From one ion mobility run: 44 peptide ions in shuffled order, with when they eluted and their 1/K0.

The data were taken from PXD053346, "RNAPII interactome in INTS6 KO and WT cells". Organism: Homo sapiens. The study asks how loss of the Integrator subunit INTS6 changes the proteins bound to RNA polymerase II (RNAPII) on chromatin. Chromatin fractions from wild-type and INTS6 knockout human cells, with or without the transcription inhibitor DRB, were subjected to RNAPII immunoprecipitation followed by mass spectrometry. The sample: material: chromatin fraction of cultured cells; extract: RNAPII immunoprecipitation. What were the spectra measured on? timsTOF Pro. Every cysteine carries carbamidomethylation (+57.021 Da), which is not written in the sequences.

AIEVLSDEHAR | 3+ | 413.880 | 14.8 min | 0.745
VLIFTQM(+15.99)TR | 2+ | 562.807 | 23.7 min | 0.858
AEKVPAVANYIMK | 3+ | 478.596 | 24.1 min | 0.801
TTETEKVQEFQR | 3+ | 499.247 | 12.0 min | 0.793
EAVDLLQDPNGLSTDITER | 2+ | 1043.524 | 32.2 min | 1.185
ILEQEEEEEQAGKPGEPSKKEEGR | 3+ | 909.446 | 10.3 min | 0.938
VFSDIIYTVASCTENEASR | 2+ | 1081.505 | 38.3 min | 1.180
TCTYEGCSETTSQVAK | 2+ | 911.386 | 11.4 min | 1.054
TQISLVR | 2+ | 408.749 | 17.0 min | 0.763
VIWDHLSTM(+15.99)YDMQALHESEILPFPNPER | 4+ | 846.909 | 38.4 min | 1.010
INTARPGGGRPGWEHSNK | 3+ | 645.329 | 8.0 min | 0.792
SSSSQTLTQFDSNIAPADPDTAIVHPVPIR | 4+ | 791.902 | 31.7 min | 1.019
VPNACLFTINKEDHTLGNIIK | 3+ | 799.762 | 29.4 min | 0.993
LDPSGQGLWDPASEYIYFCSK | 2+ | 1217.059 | 41.1 min | 1.244
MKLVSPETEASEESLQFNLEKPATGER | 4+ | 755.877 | 27.4 min | 0.956
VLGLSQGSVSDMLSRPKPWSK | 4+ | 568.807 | 29.3 min | 0.857
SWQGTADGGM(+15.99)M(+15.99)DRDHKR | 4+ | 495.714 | 6.4 min | 0.753
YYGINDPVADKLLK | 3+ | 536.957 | 28.1 min | 0.805
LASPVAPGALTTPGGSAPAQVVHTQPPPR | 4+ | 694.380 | 25.1 min | 0.973
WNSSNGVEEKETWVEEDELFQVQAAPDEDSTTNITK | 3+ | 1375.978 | 32.9 min | 1.156
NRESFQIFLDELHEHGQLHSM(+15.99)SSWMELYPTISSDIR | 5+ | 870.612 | 39.2 min | 0.918
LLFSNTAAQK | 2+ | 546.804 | 19.5 min | 0.854
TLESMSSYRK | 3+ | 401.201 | 11.5 min | 0.745
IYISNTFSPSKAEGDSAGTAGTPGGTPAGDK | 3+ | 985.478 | 21.4 min | 0.991
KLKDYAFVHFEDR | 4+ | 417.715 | 20.1 min | 0.755
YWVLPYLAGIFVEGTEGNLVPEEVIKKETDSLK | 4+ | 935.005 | 42.9 min | 1.095
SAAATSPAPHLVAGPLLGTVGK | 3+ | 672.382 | 28.6 min | 0.947
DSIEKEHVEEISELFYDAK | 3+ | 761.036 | 33.0 min | 0.909
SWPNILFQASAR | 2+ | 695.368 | 36.3 min | 0.942
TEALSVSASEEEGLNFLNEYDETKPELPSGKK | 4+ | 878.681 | 34.2 min | 1.013
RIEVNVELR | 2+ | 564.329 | 19.2 min | 0.898
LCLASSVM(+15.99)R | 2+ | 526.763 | 17.0 min | 0.841
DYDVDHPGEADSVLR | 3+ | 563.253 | 19.5 min | 0.815
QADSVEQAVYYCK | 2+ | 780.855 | 18.9 min | 0.980
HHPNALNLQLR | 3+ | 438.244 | 15.9 min | 0.770
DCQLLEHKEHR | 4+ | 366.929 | 8.4 min | 0.680
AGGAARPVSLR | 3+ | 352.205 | 9.2 min | 0.694
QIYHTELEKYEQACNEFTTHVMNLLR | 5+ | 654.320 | 39.9 min | 0.943
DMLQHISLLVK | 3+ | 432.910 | 32.9 min | 0.768
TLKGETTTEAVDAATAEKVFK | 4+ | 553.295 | 22.2 min | 0.854
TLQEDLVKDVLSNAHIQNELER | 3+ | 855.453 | 38.7 min | 0.985
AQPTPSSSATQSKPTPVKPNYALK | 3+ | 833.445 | 13.5 min | 1.051
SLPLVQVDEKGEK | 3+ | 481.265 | 19.4 min | 0.789
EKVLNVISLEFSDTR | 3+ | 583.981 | 32.4 min | 0.808